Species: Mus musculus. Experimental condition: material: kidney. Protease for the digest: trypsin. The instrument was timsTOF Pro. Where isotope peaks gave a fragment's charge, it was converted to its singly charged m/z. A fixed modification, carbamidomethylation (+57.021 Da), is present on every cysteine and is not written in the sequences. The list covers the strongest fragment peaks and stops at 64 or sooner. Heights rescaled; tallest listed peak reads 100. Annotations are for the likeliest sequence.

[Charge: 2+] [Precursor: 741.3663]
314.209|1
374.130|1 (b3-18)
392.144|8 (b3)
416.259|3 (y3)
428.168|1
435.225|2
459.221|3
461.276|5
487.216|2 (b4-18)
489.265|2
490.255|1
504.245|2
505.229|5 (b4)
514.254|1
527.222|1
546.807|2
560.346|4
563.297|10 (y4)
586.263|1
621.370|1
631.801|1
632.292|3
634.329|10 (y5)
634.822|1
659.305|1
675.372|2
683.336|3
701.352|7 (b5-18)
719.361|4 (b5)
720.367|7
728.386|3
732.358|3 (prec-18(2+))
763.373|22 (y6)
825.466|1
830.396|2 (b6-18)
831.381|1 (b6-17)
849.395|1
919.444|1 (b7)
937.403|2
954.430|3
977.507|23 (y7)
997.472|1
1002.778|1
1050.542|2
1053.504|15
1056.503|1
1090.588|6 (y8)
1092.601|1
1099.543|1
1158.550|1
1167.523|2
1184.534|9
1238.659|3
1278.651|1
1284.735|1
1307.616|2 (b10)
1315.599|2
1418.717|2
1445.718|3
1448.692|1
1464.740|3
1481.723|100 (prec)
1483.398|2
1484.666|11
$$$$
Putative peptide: EDFIK(+86.04)EAM(+15.99)QIR
How sure: probable
Modified residues: hydroxyisobutyrylation on K5 and oxidation on M8
Monoisotopic mass: 1480.7232 Da
Explained intensity: 63%
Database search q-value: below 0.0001
Order taken from the database: E1-F3, Q9-I10